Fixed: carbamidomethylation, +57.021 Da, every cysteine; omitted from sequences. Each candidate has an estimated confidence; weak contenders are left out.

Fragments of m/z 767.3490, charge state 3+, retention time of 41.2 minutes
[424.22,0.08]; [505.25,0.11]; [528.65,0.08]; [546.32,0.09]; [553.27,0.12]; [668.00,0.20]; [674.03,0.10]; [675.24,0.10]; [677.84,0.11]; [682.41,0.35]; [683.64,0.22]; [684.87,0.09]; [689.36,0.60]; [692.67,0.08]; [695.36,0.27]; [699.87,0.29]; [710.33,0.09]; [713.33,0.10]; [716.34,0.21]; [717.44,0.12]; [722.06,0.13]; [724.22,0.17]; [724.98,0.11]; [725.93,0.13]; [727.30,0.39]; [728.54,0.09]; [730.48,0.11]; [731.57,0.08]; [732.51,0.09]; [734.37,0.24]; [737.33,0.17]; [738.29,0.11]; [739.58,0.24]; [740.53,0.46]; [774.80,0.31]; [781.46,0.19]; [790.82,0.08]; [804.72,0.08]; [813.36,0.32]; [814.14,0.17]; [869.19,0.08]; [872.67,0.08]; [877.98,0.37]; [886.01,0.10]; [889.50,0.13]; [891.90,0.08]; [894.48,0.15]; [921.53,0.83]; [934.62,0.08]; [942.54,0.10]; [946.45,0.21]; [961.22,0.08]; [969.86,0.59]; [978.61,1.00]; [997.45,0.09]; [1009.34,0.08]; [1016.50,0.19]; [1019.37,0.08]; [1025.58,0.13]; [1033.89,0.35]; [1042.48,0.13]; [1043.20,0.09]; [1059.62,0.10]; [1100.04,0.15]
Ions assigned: 505.25 (y12^3 or y8^2); 546.32 (b5); 553.27 (y4); 675.24 (b6); 682.41 (y5); 699.87 (y11^2); 781.46 (y6); 804.72 (y13-H2O^2); 813.36 (y13^2); 869.19 (y14-H2O^2); 877.98 (y14^2); 894.48 (y7); 921.53 (y15^2); 978.61 (y16^2); 1016.50 (b9); 1042.48 (y17^2); 1100.04 (y18^2)
Candidate: TS(fo)QNSELNNM(ox)QDLVEDYKK 0.60; else (fo)-TSQNSELNNM(ox)QDLVEDYKK 0.15; else T(fo)SQNSELNNM(ox)QDLVEDYKK 0.10
The site of the modification is ambiguous.
Species: Homo sapiens

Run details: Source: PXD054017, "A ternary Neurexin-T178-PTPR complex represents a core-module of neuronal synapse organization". Species in the dataset: Mus musculus and Rattus norvegicus. Multi-epitope affinity purifications with many antibodies against synaptic proteins, using solubilized mouse brain membranes, were analysed by label-free MS to map trans-synaptic protein networks; IgG and target-knockout APs serve as negative controls. Knockdown of the tetraspanin T178B in cultured neurons tested its role in the Neurexin-T178-PTPR core module. Experimental condition: material: brain membrane fraction; treatment: affinity purification with anti-XKR6; method: Orbitrap Elite, CID top10. Digestion was done with trypsin. Fragment m/z values are accurate only to about 0.5.